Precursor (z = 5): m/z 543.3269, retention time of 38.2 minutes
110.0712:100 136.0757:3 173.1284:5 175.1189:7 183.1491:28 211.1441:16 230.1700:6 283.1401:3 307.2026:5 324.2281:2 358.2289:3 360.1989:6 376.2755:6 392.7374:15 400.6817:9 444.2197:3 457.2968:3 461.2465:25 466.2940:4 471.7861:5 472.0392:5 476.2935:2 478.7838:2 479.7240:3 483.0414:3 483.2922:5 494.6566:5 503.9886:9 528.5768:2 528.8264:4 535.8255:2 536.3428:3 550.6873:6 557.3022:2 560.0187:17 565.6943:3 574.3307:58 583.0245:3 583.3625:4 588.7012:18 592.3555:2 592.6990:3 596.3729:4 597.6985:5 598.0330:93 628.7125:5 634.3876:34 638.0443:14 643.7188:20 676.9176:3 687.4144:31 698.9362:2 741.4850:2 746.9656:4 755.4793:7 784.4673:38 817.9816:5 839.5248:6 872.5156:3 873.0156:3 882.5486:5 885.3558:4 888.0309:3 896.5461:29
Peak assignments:
y1 +R: 175.1189
y3 +GQ: 360.1989
y4 +T: 461.2465
y5 +L: 574.3307
y6 +L: 687.4144
y7 +P: 784.4673
y7^2: 392.7374
b1 +[+229.1629]-Q: 358.2289
b2 +V: 457.2968
b3^2 +R: 307.2026
b8^2: 698.9362
b8^3: 466.2940
b9^2 +L: 755.4793
b9^3: 503.9886
b10^3 +P: 536.3428
b11^2 +A: 839.5248
b11^3: 560.0187
b12^2 +N: 896.5461
b12^3: 598.0330
b13^3 +H: 643.7188
y4-17: 444.2197
y5-17: 557.3022
b3-17: 596.3729
b9-17^2: 746.9656
b12-17^2: 888.0309
int(LP-28): 183.1491
int(LP): 211.1441
int(PAN): 283.1401
int(PLL): 324.2281
imm. H: 110.0712
whole tag: 230.1700
Interpretation: [+229.1629]-QVRPVTEK[+229.1629]LPANHPLLTGQR
Chance of being right: 0.99
Modified residues: a TMT 6/10/11-plex tag on the N-terminus and a TMT 6/10/11-plex tag on K8 | Monoisotopic mass: 2711.5964 Da | Mass error: +0.6 ppm | Intensity explained: 75% | Backbone bonds with an ion: 14 of 19 | Organism: Mus musculus | Precursor neutral mass: 2711.598 Da | Residues the ladder does not order: P4-K8, G18-Q19

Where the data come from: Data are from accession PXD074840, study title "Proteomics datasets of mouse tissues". The sample under study is from Mus musculus. Experimental condition: strain: C57BL/6N; sex: male and female mixed in TMT set. The proteins had been digested by trypsin. Acquisition: HCD on Orbitrap Exploris 240.